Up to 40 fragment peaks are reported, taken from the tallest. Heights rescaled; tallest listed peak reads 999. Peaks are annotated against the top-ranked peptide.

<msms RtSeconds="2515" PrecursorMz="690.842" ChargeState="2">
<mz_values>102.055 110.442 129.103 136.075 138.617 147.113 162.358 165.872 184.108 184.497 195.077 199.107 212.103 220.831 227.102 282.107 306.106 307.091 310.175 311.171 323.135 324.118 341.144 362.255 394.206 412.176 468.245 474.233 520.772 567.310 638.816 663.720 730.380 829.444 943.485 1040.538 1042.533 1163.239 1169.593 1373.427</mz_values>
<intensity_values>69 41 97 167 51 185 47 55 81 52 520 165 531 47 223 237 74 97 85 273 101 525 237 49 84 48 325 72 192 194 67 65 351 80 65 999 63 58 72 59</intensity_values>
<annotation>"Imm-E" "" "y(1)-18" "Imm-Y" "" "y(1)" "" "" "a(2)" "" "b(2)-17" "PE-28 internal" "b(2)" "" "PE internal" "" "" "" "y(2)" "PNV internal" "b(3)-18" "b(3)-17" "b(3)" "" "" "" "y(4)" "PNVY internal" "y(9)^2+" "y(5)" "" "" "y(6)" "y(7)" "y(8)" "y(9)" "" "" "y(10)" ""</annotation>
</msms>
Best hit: NPEPNVYVSAYK [0.99]
Modified residues: none | Monoisotopic mass: 1379.6721 Da | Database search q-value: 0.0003

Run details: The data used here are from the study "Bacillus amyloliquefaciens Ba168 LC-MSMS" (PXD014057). Sample source (organism): Bacillus amyloliquefaciens. Shotgun proteomic profiling of the secreted proteins of the biocontrol strain Bacillus amyloliquefaciens Ba168 to identify antimicrobial proteins active against apple blue mold (Penicillium expansum). A single culture supernatant protein sample was analysed; no comparative groups. The protein sample was treated with trypsin for digestion. Instrument used: Q Exactive.